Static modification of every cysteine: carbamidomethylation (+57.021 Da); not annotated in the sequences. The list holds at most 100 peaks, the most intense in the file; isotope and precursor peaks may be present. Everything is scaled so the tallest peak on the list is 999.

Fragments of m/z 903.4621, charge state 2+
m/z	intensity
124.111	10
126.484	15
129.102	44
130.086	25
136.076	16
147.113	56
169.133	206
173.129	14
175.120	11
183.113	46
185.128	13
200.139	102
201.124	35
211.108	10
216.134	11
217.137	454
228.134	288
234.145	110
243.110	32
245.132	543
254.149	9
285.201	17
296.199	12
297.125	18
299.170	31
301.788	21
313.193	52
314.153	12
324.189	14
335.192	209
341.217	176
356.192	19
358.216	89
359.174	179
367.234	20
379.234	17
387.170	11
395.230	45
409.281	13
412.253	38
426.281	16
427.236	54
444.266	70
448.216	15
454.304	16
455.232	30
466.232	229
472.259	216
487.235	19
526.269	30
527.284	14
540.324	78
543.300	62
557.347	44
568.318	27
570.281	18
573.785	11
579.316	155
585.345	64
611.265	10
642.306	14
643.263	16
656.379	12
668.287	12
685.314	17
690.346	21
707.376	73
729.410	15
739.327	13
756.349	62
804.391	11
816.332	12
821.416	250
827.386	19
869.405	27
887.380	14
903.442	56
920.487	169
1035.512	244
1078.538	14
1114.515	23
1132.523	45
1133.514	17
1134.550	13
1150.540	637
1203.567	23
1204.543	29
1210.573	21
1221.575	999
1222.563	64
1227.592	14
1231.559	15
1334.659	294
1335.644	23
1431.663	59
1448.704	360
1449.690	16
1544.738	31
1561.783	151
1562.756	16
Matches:
* IMLNLADDVNQLMTSK: confident, 99%
Modifications: none | Elemental formula: C76H132N20O26S2 | Calculated monoisotopic mass: 1804.9063 Da | Matched intensity: 82% | Backbone bonds with an ion: 14 of 15 | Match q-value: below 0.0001 | Source protein: PCI domain-containing protein (SMACR_02340, A0A8S8ZYV4) | Protein's organism: Sordaria macrospora
Fragment ions:
m/z 1221.575: y11
m/z 1150.540: y10
m/z 245.132: b2
m/z 217.137: a2
m/z 1448.704: y13
m/z 1334.659: y12
m/z 228.134: internal LN
m/z 821.416: y7
m/z 1035.512: y9
m/z 466.232: y4
m/z 472.259: b4
m/z 335.192: y3
m/z 359.174: internal MLN
m/z 341.217: internal LNL
m/z 920.487: y8
m/z 579.316: y5
m/z 1561.783: y14
m/z 234.145: y2
m/z 200.139: internal LN-CO
m/z 358.216: b3
m/z 707.376: y6
m/z 444.266: a4
m/z 585.345: b5
m/z 147.113: y1
m/z 1132.523: y10-H2O
m/z 557.347: a5
m/z 129.102: y1-H2O
m/z 412.253: internal LNLA
m/z 243.110: internal NQ
m/z 299.170: internal NLA
m/z 455.232: b4-NH3
m/z 1204.543: y11-NH3
m/z 568.318: b5-NH3
m/z 869.405: b8-NH3
m/z 130.086: y1-NH3
m/z 1203.567: y11-H2O
m/z 690.346: y6-NH3
m/z 1210.573: b11-NH3
m/z 487.235: internal NQLM
m/z 356.192: internal NQL
m/z 1227.592: b11
m/z 185.128: internal LA
m/z 656.379: b6
m/z 216.134: y2-H2O
m/z 804.391: y7-NH3

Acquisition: This sample is of Sordaria macrospora origin. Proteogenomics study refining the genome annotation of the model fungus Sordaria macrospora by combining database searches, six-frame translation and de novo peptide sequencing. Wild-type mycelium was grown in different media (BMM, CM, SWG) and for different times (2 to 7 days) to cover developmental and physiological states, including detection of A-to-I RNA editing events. Sample conditions: strain: R19027 (wild type); genotype: wild type; genome: PRJNA391581; material: mycelium; time: 7 days; medium: BMM liquid medium; method: trypsin digestion, pH 8. Protease for the digest: trypsin.